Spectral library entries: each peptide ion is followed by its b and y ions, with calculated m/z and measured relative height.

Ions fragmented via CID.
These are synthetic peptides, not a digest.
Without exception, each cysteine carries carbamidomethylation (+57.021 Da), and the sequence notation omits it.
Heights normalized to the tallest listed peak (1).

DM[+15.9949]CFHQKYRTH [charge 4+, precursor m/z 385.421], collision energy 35
426.205	1.000 y9+++
372.861	0.419 y8+++
475.217	0.106 y10+++
352.696	0.086 y5++
485.254	0.081 y7++
428.187	0.079 b9+++
156.077	0.076 y1
323.839	0.070 y7+++
423.100	0.046 b3
461.869	0.043 b10+++
570.169	0.035 b4
416.725	0.032 y6++
263.070	0.031 b2
413.226	0.029 y3
354.117	0.023 b5++
129.066	0.023 y2++
576.289	0.018 y4
288.648	0.015 y4++
257.124	0.013 y2
482.194	0.011 b7++
278.152	0.011 y6+++
563.726	0.007 b8++
638.804	0.006 y9++
207.116	0.005 y3++
704.384	0.002 y5
192.768	0.002 y4+++
707.228	0.002 b5
692.300	0.002 b10++
832.442	0.001 y6
712.322	0.001 y10++

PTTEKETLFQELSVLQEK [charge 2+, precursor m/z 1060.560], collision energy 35
1220.652	1.000 y10
1434.784	0.545 y12
900.467	0.503 b8
1563.826	0.456 y13
1333.736	0.333 y11
1417.721	0.329 b12
703.398	0.328 y6
945.525	0.326 y8
1603.821	0.315 b14
1047.536	0.294 b9
1716.905	0.250 b15
517.298	0.236 y4
816.483	0.235 y7
1073.584	0.200 y9
1175.594	0.198 b10
1304.637	0.178 b11
1012.033	0.172 y17++
787.383	0.170 b7
961.509	0.165 y16++
1691.921	0.154 y14
686.336	0.148 b6
1504.753	0.135 b13
846.464	0.131 y14++
557.293	0.119 b5
616.366	0.117 y5
910.986	0.106 y15++
987.507	0.099 b17++
1844.964	0.078 b16
922.986	0.056 b16++
429.198	0.051 b4
802.414	0.039 b14++
404.214	0.038 y3
652.822	0.032 b11++
782.417	0.031 y13++
709.364	0.027 b12++
752.880	0.020 b13++
1820.964	0.020 y15
667.372	0.014 y11++
1922.012	0.013 y16
537.295	0.013 y9++
524.271	0.013 b9++
588.301	0.008 b10++
1974.007	0.006 b17
300.155	0.003 b3

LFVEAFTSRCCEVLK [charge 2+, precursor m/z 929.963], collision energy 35
1599.729	1.000 b13
1051.502	0.854 y8
1051.557	0.854 b9
800.368	0.774 b13++
1500.661	0.738 b12
750.353	0.715 y12++
750.834	0.715 b12++
808.369	0.678 y6
808.424	0.678 b7
799.887	0.624 y13++
1299.618	0.600 y10
1712.813	0.578 b14
686.313	0.541 b11++
895.456	0.541 b8
1152.550	0.492 y9
1371.618	0.472 b11
685.831	0.334 y11++
1211.588	0.317 b10
1370.656	0.300 y11
964.470	0.291 y7
873.421	0.288 y14++
1499.698	0.258 y12
489.271	0.214 b4
648.339	0.209 y5
359.265	0.196 y3
856.910	0.183 b14++
606.298	0.166 b10++
560.308	0.160 b5
707.376	0.155 b6
488.308	0.141 y4
360.228	0.112 b3
650.313	0.112 y10++
1598.766	0.097 y13
576.779	0.092 y9++
526.255	0.070 y8++
526.282	0.070 b9++
260.197	0.035 y2
261.160	0.016 b2